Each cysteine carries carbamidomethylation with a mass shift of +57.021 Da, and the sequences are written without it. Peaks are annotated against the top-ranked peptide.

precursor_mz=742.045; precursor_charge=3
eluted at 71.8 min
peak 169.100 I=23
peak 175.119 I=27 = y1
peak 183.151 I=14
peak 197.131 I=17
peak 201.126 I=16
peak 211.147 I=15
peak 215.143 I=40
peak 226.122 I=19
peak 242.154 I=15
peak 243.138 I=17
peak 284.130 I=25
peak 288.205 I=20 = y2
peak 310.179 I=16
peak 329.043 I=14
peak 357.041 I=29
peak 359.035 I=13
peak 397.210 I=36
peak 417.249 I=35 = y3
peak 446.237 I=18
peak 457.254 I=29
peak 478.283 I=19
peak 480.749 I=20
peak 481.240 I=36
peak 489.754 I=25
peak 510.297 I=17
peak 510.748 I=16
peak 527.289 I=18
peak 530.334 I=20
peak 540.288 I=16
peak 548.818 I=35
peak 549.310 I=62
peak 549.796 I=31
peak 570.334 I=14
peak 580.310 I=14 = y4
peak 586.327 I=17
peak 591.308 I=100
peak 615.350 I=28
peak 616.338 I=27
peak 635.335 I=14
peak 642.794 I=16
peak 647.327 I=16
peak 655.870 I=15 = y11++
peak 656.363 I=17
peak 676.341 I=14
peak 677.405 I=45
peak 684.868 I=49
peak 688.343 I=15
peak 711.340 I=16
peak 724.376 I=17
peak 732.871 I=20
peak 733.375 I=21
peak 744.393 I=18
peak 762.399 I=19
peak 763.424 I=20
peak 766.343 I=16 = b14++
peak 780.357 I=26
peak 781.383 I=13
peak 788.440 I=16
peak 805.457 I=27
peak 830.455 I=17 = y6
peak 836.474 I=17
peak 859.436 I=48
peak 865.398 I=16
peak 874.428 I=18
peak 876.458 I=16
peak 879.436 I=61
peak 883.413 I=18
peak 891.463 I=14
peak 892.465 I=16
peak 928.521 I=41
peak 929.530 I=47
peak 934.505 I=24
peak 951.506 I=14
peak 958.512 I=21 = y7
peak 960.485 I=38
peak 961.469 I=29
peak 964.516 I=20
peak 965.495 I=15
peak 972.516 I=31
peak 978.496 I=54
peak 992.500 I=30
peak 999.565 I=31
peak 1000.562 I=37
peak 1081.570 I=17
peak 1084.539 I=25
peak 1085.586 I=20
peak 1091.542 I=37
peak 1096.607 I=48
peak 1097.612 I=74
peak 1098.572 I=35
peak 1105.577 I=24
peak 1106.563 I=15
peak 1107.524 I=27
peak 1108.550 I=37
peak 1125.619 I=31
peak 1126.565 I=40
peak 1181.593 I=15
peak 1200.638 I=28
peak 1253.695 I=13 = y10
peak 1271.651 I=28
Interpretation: NPETEEDVGPVVQHIYELR
Posterior probability: 0.90
PTMs: none
Chemical formula: C97H150N26O34
Calculated monoisotopic mass: 2223.0808 Da
Bond coverage: 9 of 18
Organism: Homo sapiens
Precursor neutral mass: 2223.113 Da

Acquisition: Sample origin: Homo sapiens. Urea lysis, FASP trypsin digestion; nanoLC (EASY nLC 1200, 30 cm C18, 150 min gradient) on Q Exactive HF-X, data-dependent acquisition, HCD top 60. The sample: strain: HK-2; material: cells; treatment: sodium oxalate. Proteins were digested with trypsin. Frag. method: HCD.